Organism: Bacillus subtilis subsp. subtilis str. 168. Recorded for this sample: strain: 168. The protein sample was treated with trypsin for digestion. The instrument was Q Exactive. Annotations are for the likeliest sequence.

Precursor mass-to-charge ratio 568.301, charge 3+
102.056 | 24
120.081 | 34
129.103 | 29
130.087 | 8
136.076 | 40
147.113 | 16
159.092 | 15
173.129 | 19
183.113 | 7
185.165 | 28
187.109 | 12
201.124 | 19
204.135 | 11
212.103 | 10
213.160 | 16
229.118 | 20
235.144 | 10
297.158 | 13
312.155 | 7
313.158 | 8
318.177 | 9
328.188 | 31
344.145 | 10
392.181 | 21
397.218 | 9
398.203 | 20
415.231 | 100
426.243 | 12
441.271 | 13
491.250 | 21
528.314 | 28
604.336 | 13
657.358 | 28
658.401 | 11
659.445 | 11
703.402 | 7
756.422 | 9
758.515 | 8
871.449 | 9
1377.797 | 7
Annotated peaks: 415.231 [y(4)+]; 136.076 [Imm-Y]; 328.188 [b(3)+]; 129.103 [y(1)-H2O+]; 185.165 [a(2)+]; 528.314 [y(5)+]; 657.358 [y(6)+]; 102.056 [Imm-E]; 491.250 [int(DLYV)]; 392.181 [int(DLY)]; 398.203 [y(4)-NH3+]; 229.118 [int(ID)]; 201.124 [int(ID-CO)]; 213.160 [b(2)+]; 147.113 [y(1)+]; 604.336 [b(5)+]; 441.271 [b(4)+]; 187.109 [y(2)-NH3+]; 204.135 [y(2)+]; 344.145 [int(VED)]; 212.103 [int(PN)]; 871.449 [y(8)+]; 318.177 [y(3)+]; 397.218 [y(4)-H2O+]; 756.422 [y(7)+]; 130.087 [y(1)-NH3+]; 703.402 [b(6)+]
Ranked matches:
1. VIDLYVEDVELPNGK | 99%
Modified residues: none | Chemical formula: C77H123N17O26 | Monoisotopic mass: 1701.8825 Da | Intensity explained: 78% | Backbone bonds with an ion: 13 of 14 | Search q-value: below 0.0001 | Precursor neutral mass: 1701.881 Da | Order not shown by the fragments: V1-I2